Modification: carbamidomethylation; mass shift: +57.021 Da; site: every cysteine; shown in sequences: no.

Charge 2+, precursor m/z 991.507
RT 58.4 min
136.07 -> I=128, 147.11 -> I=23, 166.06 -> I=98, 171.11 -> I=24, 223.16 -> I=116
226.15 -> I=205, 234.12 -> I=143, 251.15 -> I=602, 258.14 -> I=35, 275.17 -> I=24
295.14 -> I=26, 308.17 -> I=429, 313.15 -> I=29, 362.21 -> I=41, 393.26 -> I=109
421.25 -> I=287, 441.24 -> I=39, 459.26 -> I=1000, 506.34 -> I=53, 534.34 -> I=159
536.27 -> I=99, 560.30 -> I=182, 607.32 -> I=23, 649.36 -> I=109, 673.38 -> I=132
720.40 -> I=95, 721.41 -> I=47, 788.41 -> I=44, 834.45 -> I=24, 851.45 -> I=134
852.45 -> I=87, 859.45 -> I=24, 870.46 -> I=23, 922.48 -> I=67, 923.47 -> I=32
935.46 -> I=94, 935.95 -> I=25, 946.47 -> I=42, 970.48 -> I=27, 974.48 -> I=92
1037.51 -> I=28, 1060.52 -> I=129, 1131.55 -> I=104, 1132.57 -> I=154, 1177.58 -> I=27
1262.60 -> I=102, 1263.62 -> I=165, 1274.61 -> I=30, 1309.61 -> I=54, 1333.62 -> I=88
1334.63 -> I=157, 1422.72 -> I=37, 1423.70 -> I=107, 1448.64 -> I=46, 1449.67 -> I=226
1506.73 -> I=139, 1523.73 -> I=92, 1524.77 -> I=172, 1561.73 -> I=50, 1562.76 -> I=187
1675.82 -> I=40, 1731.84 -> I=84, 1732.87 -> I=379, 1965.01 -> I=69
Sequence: LHGLLDAMANSADLTPSQK, 0.99
Mods: none | Elemental formula: C84H140N24O29S | Bond coverage: 17 of 18 | Source protein: IMP-specific 5'-nucleotidase 1 (SMACR_05391, A0A8S8ZNF0) | Organism: Sordaria macrospora | Measured neutral mass: 1980.999 Da | Order not shown by the fragments: L1-H2
Ion assignments:
- 459.26: y4
- 251.15: b2
- 308.17: b3
- 421.25: b4
- 560.30: y5
- 534.34: b5
- 1506.73: b15-NH3
- 851.45: b8
- 673.38: y6
- 1060.52: y10
- 223.16: a2
- 393.26: a4
- 649.36: b6
- 1131.55: y11
- 1262.60: y12
- 720.40: b7
- 1523.73: b15
- 1333.62: y13
- 1731.84: y17
- 922.48: b9
- 1309.61: b13
- 506.34: a5
- 1561.73: y15
- 788.41: y7
- 946.47: y9
- 362.21: y3
- 441.24: y4-H2O
- 1422.72: b14
- 258.14: y2-NH3
- 313.15: internal PSQ
- 1177.58: b12-NH3
- 295.14: internal PSQ-H2O
- 171.11: internal GL
- 275.17: y2
- 859.45: y8
- 147.11: y1

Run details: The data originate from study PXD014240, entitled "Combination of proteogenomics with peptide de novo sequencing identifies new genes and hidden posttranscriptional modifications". The sample was sourced from Sordaria macrospora. Protein digestion was performed with trypsin.